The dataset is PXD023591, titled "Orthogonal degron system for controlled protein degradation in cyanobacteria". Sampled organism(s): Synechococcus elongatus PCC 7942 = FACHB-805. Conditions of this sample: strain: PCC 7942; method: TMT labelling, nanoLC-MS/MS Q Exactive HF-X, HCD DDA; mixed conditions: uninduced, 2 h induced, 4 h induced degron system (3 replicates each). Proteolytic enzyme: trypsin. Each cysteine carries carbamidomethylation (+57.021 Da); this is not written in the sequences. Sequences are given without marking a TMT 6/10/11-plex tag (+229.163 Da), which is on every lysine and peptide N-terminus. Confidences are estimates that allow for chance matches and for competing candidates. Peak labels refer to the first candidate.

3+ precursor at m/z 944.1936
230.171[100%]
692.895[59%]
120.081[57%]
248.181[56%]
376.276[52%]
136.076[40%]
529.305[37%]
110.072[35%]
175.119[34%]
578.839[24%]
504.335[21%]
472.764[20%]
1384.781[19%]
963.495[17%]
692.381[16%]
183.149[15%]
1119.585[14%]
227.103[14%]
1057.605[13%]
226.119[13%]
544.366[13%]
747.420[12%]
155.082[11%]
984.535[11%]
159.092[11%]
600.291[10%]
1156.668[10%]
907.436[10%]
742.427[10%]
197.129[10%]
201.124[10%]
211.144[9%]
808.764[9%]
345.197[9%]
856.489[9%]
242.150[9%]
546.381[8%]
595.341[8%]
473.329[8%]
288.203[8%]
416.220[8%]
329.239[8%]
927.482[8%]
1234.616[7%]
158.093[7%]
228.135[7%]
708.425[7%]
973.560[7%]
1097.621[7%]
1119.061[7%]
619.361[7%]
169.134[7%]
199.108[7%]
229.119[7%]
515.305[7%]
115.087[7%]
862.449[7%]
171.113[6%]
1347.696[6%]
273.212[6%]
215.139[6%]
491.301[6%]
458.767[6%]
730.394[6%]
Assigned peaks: {"376.276": "y(1) +K", "504.335": "y(2) +Q", "619.361": "y(3) +D", "747.420": "y(4) +Q", "862.449": "y(5) +D", "963.495": "y(6) +T", "1119.585": "y(8) +GV", "1234.616": "y(9) +D", "1347.696": "y(10) +L", "416.220": "b(5)++", "472.764": "b(6)++ +L", "1057.605": "b(7) +L", "529.305": "b(7)++", "1156.668": "b(8) +V", "578.839": "b(8)++", "1384.781": "b(10) +ID", "692.895": "b(10)++", "742.427": "b(11)++ +V", "856.489": "b(13)++ +LD", "730.394": "y(4)-NH3", "230.171": "tag ion"}
Best match: RADVCLLVIDVLDGVTDQDQK
Assignment confidence: probable
Modifications: only the fixed ones | Formula: C116[13C]8H210N30[15N]2O40S | Calculated mass: 2829.5312 Da | Error: +9.8 ppm | Intensity explained: 45% | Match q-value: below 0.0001 | Order not shown by the fragments: R1-C5, I9-D10, G14-V15